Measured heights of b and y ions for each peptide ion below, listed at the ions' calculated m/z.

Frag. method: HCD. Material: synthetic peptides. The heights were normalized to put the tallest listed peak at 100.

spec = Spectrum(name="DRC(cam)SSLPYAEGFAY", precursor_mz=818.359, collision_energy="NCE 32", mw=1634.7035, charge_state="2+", mz_values=[182.081, 253.118, 272.135, 400.187, 408.687, 457.208, 490.219, 519.198, 525.737, 586.251, 590.259, 606.230, 618.769, 657.288, 719.314, 816.367, 917.404, 979.430, 1050.467, 1179.510, 1236.531, 1383.600, 1454.637], intensity_values=[35, 38, 3, 5, 23, 1, 12, 4, 25, 2, 11, 12, 12, 2, 100, 3, 11, 33, 26, 22, 44, 7, 2], annotation=["y1", "y2", "b2", "y3", "b7²⁺", "y4", "b8²⁺", "b4", "b9²⁺", "y5", "b10²⁺", "b5", "b11²⁺", "y6", "b6", "b7", "y8", "b8", "b9", "b10", "b11", "b12", "b13"])

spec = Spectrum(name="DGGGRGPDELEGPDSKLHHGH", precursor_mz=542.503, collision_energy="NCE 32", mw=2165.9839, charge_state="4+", mz_values=[156.077, 173.056, 213.098, 230.077, 299.141, 343.174, 350.157, 356.654, 362.181, 408.217, 421.175, 443.200, 465.731, 477.717, 487.216, 500.221, 514.257, 542.768, 597.274, 600.300, 607.289, 646.645, 663.831, 665.652, 684.660, 712.301, 784.353, 815.427, 841.344, 930.454, 954.428, 1027.507, 1083.470, 1084.528], intensity_values=[36, 11, 15, 4, 2, 9, 16, 2, 6, 17, 11, 2, 6, 4, 10, 3, 27, 100, 3, 8, 35, 5, 9, 20, 7, 12, 2, 5, 39, 6, 7, 2, 1, 2], annotation=["y1", "b2", "y2", "b3", "b7²⁺", "y9³⁺", "y3", "b8²⁺", "y10³⁺", "y7²⁺", "b9²⁺", "b5", "y8²⁺", "b10²⁺", "y4", "b6", "y9²⁺", "y10²⁺", "b7", "y5", "y11²⁺", "y18³⁺", "y12²⁺", "y19³⁺", "y20³⁺", "b8", "b16²⁺", "y7", "b9", "y8", "b10", "y9", "b11", "y10"])

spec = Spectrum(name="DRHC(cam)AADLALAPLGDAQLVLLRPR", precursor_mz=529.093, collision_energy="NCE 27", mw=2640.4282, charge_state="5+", mz_values=[398.861, 413.667, 433.800, 470.209, 483.296, 497.830, 505.727, 506.975, 533.348, 562.269, 590.862, 597.788, 619.372, 675.914, 724.441, 759.959, 826.326, 1010.447], intensity_values=[1, 18, 2, 36, 64, 3, 100, 4, 12, 37, 7, 25, 69, 27, 61, 4, 2, 8], annotation=["b11³⁺", "b7²⁺", "y7²⁺", "b8²⁺", "y13³⁺", "y8²⁺", "b9²⁺", "y14³⁺", "y9²⁺", "b10²⁺", "y10²⁺", "b11²⁺", "y11²⁺", "y12²⁺", "y13²⁺", "y14²⁺", "b7", "b9"])

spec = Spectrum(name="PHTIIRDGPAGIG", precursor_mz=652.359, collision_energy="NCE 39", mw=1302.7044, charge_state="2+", mz_values=[189.123, 235.119, 336.167, 414.235, 445.746, 471.256, 558.301, 603.833, 742.384, 833.463, 855.468, 890.484, 968.552, 1069.600, 1115.596, 1206.659], intensity_values=[2, 100, 4, 4, 2, 2, 1, 2, 6, 1, 10, 2, 20, 56, 5, 5], annotation=["y2", "b2", "b3", "y5", "b8²⁺", "y6", "b11²⁺", "y12²⁺", "y8", "b7", "y9", "b8", "y10", "y11", "b11", "y12"])